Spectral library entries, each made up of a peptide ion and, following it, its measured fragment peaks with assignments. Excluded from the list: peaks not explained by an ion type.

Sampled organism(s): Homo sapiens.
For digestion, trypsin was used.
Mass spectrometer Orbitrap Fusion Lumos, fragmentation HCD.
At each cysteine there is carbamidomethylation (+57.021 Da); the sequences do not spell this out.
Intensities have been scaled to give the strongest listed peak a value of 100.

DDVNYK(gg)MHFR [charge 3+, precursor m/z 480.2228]
136.075; 100% [imm Y]
175.118; 36% [y1]
203.066; 63% [a2]
214.119; 19% [internal VN]
231.061; 53% [b2]
322.188; 64% [y2]
459.249; 37% [y3]
498.248; 68% [y6^2]
555.272; 43% [y7^2]
590.289; 92% [y4]
604.803; 29% [y8^2]
832.425; 60% [y5]
995.486; 27% [y6]
Assignment confidence: secure